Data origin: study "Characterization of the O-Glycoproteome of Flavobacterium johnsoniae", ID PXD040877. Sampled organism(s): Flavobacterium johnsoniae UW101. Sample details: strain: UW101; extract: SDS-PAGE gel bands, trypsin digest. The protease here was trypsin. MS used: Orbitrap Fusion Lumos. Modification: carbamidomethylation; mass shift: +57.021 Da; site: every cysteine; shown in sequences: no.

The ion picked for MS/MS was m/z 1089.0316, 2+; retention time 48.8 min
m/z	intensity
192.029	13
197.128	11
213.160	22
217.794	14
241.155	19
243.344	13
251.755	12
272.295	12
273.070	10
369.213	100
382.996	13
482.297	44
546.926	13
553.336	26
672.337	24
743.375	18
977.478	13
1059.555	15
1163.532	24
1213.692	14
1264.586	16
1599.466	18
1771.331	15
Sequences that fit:
1) (+26.02)-TLQLALSCTGEYAAYFGGTK 40%
2) none of these 60%
Precursor neutral mass: 2176.049 Da
Peak assignments:
369.213  b3
482.297  b4
553.336  b5
1163.532  y11
672.337  y6
213.160  a2
241.155  b2
743.375  y7
1264.586  y12
977.478  y9